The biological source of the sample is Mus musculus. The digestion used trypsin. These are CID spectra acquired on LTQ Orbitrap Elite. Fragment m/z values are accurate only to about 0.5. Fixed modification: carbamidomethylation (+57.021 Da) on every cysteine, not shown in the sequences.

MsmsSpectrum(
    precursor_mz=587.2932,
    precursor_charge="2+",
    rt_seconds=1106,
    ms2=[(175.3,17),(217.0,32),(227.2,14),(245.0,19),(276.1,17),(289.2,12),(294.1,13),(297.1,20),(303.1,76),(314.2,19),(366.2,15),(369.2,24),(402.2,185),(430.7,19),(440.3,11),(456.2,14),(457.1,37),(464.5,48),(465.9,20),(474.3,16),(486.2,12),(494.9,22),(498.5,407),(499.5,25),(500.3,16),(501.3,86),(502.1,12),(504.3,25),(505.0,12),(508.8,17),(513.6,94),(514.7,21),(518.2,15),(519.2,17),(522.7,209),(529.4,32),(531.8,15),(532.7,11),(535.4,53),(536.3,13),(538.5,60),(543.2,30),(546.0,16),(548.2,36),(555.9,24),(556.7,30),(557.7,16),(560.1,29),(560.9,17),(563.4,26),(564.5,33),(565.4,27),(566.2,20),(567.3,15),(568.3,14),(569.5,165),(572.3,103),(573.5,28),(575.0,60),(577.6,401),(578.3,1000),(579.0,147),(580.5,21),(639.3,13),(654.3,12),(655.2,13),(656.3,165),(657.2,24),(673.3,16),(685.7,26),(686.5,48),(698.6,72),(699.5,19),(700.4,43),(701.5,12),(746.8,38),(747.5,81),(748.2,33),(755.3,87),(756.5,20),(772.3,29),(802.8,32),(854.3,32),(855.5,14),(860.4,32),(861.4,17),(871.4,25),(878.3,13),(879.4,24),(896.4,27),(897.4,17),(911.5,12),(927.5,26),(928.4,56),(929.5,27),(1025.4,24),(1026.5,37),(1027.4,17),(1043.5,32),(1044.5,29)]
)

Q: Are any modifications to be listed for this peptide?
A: No modifications to list.

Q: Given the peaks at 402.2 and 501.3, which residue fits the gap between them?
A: With a residue mass of 99.1, valine (V) matches the gap of 99.1.

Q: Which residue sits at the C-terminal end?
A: Arginine [R].

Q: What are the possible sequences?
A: QGQCQAVVQR
Match probability: 0.99

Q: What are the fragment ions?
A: precursor-18^2 578.3; y3 402.2; b6-17 656.3; y5 572.3; b7-17 755.3; y4 501.3; y2 303.1; y6 700.4; b4-17 457.1; y7 860.4; b8-17 854.3; b7 772.3; y5 13C 573.5; b8 871.4; b6-17 13C 657.2; y7 13C 861.4; b8-17 13C 855.5; y6 13C 701.5; y4 13C 502.1

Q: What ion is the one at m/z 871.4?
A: m/z 871.4 represents b8, namely the first 8 residues (QGQCQAVV), charge 1+.

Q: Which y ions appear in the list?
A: y2, y3, y4, y5, y6 and y7.